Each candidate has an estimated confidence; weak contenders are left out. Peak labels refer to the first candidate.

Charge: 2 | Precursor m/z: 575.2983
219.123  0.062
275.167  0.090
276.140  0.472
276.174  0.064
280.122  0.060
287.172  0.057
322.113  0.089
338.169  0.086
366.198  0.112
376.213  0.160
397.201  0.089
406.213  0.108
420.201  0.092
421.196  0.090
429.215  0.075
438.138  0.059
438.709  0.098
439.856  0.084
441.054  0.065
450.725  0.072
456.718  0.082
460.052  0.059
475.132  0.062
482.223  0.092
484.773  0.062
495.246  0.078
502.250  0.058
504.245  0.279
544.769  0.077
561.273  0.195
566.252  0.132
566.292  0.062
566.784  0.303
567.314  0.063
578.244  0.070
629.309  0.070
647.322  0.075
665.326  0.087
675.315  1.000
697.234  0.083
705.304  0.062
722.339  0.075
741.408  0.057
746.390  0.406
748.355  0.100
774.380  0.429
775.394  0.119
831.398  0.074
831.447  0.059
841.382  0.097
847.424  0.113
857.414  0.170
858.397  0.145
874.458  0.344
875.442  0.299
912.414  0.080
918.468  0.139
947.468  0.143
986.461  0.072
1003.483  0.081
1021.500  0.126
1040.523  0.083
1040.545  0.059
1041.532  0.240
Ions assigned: no assignments
Shortlist: unknown
Precursor neutral mass: 1148.582 Da

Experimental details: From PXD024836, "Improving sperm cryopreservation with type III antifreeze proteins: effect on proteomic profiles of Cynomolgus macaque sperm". Experimental condition: organism: Macaca fascicularis; material: sperm. For digestion, trypsin was used. Instrument used: timsTOF Pro.